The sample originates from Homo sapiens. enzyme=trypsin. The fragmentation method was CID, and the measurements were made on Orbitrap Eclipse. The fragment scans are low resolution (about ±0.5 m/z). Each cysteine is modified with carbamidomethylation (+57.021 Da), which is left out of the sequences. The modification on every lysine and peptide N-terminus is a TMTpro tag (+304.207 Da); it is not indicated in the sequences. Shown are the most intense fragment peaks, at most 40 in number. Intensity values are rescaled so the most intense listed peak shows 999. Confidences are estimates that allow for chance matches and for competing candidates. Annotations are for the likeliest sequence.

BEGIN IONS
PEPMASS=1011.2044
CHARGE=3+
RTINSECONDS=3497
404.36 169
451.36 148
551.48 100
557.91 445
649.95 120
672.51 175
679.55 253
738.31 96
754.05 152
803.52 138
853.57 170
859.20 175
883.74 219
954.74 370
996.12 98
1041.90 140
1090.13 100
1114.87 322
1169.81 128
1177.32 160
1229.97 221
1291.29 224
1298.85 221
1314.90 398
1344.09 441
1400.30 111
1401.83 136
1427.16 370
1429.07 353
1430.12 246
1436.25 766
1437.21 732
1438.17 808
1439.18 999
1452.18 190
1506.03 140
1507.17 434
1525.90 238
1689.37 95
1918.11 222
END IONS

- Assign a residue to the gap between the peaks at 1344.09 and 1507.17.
  The gap equals 163.08 and corresponds to tyrosine (Y), which has a residue mass of 163.06.

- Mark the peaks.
  451.36 is y1, 883.74 is y2, 1114.87 is y4, 557.91 is y4(2+), 1229.97 is y5, 1344.09 is y6, 672.51 is y6(2+), 1507.17 is y7, 754.05 is y7(2+), 803.52 is y8(2+), 996.12 is y11(2+), 1090.13 is y13(2+), 1177.32 is y15(2+), 1314.90 is y17(2+), 404.36 is b1, 551.48 is b2, 679.55 is b3, 853.57 is b5, 1041.90 is b7, 1169.81 is b8, 1298.85 is b9, 649.95 is b9(2+), 1525.90 is b11, 1918.11 is b14, 1291.29 is b17(2+), 954.74 is y3 or b6

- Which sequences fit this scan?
  VFQSSTSQEQVYNDCAKK, 0.99